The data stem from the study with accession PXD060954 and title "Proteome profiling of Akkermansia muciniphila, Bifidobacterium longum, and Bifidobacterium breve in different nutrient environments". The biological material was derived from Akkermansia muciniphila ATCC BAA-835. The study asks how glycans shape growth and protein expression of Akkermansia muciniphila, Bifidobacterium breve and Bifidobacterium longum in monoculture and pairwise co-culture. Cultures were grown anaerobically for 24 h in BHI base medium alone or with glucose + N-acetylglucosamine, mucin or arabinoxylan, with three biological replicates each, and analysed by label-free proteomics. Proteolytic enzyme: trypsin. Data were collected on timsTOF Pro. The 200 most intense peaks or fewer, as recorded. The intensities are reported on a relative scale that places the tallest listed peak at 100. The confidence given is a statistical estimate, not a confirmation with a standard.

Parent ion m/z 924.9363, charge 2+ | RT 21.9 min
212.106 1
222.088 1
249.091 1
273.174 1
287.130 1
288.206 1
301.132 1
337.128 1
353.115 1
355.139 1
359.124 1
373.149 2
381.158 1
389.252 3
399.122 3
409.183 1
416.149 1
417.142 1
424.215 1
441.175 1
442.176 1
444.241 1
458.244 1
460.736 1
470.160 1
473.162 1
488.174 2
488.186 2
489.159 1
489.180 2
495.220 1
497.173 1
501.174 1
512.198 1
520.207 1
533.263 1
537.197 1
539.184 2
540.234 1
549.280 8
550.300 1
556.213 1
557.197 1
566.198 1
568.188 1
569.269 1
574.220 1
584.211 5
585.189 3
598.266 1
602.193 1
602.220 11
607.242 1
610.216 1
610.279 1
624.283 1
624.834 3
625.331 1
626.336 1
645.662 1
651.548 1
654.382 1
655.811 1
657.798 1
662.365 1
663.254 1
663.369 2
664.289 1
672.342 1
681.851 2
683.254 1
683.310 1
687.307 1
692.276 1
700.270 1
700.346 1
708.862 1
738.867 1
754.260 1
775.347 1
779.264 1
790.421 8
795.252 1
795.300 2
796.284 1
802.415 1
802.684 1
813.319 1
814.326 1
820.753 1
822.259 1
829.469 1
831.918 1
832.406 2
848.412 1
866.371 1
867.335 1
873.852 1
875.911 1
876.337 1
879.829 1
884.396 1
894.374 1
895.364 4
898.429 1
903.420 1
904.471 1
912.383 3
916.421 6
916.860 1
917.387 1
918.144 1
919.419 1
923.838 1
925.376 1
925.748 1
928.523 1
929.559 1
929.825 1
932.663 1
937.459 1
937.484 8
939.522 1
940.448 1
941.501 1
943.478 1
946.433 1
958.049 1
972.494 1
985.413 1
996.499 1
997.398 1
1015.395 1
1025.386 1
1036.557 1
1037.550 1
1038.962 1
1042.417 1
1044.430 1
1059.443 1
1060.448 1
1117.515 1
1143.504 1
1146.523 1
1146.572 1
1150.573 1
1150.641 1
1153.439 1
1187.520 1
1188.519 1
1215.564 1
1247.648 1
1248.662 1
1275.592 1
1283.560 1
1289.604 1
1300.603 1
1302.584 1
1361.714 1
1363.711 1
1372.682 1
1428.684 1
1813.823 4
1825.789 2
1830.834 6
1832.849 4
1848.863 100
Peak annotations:
y2: 288.206
y3: 389.252
y4: 549.280
y5: 662.365
y6: 790.421
y7: 937.484
y8: 1036.557
y10: 1247.648
y11: 1361.714
y12(2+): 738.867
b3: 373.149
b4: 488.174
b5: 602.220
b7: 813.319
b8: 912.383
b9: 1059.443
b10: 1187.520
b11: 1300.603
y7-17(2+): 460.736
y11-18(2+): 672.342
b3-18: 355.139
b4-18: 470.160
b5-18: 584.211
b5-17: 585.189
b7-18: 795.300
b7-17: 796.284
b8-18: 894.374
b8-17: 895.364
b9-17: 1042.417
b11-17: 1283.560
a5: 574.220
precursor-17(2+): 916.421
precursor: 1848.863
int DNPN: 441.175
b9 iso1: 1060.448
y10 iso1: 1248.662
Best candidate: EGWDNPNVFQIC(cam)TLR
Conf.: 99%
Mods: carbamidomethylation on C12; Error: -2.4 ppm; Share of listed intensity explained: 64%; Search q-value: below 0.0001; From protein: Type III restriction protein res subunit (Amuc_1522, B2ULF6); Protein's organism: Akkermansia muciniphila; Precursor neutral mass: 1847.858 Da; Order not shown by the fragments: E1-W3, P6-N7, L14-R15